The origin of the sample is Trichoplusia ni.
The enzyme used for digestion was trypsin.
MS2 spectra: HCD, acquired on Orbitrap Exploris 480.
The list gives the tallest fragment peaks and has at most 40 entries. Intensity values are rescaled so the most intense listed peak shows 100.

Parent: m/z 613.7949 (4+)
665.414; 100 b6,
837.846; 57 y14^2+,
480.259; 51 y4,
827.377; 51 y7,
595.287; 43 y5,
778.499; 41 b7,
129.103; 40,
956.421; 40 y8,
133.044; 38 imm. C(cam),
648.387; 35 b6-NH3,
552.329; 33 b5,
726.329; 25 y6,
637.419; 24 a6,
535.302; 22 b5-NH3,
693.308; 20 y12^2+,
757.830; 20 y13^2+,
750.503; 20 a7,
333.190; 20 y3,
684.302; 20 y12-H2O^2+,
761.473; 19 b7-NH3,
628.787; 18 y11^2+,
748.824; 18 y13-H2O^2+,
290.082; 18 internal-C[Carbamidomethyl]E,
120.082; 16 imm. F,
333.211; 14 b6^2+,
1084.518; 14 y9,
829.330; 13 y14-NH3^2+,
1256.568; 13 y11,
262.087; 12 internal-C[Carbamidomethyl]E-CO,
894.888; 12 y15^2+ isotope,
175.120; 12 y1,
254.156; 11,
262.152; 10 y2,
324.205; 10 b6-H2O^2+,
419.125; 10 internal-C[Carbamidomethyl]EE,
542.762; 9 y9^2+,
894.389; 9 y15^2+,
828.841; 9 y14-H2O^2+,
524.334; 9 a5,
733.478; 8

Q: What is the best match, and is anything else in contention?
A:
* QGRPILIC[Carbamidomethyl]EEGDKETMDFASR | 0.99

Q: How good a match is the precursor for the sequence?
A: m/z calculated: 613.7953. Resulting error: -0.7 ppm.